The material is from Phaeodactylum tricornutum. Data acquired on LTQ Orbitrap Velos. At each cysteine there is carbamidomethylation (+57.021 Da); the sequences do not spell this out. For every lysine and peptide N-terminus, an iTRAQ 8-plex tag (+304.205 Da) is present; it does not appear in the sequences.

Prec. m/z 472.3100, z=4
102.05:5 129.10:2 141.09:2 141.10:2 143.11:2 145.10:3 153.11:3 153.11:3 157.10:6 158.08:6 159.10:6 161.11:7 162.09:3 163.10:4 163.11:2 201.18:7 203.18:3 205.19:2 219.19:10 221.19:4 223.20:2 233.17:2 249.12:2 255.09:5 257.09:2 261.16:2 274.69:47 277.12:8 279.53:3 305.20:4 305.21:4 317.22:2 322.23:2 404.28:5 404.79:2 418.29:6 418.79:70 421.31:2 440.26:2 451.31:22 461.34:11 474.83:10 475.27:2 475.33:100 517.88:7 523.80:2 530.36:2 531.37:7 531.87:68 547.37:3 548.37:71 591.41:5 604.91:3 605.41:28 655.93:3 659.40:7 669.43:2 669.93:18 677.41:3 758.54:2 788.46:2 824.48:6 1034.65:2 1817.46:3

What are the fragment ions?
b3++ (475.33); y2+ (548.37); b2++ (418.79); b4++ (531.87); y2++ (274.69); b5++ (605.41); y1+ (451.31); b6++ (669.93); int(FE) (277.12); y3-H2O+ (659.40); y4+ (824.48); imm. E (102.05); b1+ (404.28); cleaved tag (305.21); y3+ (677.41); int(FE-CO) (249.12); int(IF) (261.16); int(IF-CO) (233.17); y2-H2O+ (530.36)

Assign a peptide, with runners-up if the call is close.
VKLIFEPK (very high, 99%)

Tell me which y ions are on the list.
y1, y2, y3 and y4.

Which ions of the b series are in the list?
b1, b2, b3, b4, b5 and b6.